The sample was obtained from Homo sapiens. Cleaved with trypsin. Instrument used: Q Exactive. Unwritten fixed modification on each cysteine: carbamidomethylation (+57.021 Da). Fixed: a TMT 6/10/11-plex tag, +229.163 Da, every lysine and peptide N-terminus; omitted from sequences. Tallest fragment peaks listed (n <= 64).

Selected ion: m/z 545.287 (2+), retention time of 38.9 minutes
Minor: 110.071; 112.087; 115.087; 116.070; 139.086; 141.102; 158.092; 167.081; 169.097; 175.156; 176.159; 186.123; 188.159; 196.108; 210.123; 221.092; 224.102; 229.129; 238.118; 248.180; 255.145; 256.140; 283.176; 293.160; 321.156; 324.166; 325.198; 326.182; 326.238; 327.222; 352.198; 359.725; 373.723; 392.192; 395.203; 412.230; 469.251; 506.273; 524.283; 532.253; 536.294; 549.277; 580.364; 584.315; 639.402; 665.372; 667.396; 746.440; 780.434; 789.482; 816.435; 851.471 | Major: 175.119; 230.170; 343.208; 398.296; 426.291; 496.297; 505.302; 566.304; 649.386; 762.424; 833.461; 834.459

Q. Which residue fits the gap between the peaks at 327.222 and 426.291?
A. Delta = 99.069; match: valine (V) (residue mass 99.068).

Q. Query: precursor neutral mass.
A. The calculation (m/z − 1.00728) × 2 returns 1088.559 Da.

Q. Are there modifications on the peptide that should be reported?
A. Yes. On the peptide: phosphorylation on S5.

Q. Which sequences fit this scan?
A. PVPGS(ph)PAR 99%

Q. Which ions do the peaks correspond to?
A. y1 +R = 175.119, y3 +PA = 343.208, b1 +P = 327.222, b2 +V = 426.291, b4 +PG = 580.364, y1-NH3 = 158.092, y2-NH3 = 229.129, y3-H2O = 325.198, y3-NH3 = 326.182, y4-H3PO4 = 412.230, y5-H3PO4 = 469.251, y6-H3PO4 = 566.304, y7-H3PO4 = 665.372, b5-H3PO4 = 649.386, b6-H3PO4 = 746.440, a2 = 398.296, prec-H3PO4^2 = 496.297, PA-CO internal = 141.102, PA internal = 169.097, R-NH3 immonium = 112.087, whole tag = 230.170

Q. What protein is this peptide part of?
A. Rootletin (CROCC, Q5TZA2), residues 1456 to 1463.

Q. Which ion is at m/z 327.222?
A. m/z 327.222, ion b1, the first residue (P), charge 1+.

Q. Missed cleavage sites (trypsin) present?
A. Zero missed sites.

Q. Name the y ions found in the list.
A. y1 and y3.